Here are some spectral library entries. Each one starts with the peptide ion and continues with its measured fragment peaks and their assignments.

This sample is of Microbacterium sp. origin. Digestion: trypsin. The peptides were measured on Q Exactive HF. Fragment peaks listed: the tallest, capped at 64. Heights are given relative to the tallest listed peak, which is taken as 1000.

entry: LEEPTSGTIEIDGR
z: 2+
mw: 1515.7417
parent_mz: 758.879
MZ: [107.5371, 215.1393, 232.1409, 243.1342, 302.5603, 372.1723, 460.9850, 589.2985, 702.3749, 860.4406, 947.4761, 1048.5415, 1145.5820]
intensity: [133, 736, 603, 886, 228, 150, 162, 164, 203, 240, 236, 171, 1000]
assignment: [null, "a2", "y2", "b2", null, "b3", null, "y5", "y6", "y8", "y9", "y10", "y11"]
Match confidence: 99%

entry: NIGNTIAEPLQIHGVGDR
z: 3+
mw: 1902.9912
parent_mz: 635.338
MZ: [141.1017, 155.1177, 175.1184, 183.1127, 200.1397, 212.8973, 228.1341, 255.1085, 273.1194, 302.6016, 339.2025, 347.1687, 503.2558, 640.3135, 753.3970, 881.4581, 1091.5920, 1220.6294, 1291.6675]
intensity: [87, 89, 73, 175, 1000, 76, 278, 84, 110, 58, 76, 69, 240, 198, 90, 188, 600, 113, 260]
assignment: [null, null, "y1", null, "a2", null, "b2", null, "y2-NH3", null, "int PLQ", "y3", "y5", "y6", "y7", "y8", "y10", "y11", "y12"]
Match confidence: 99%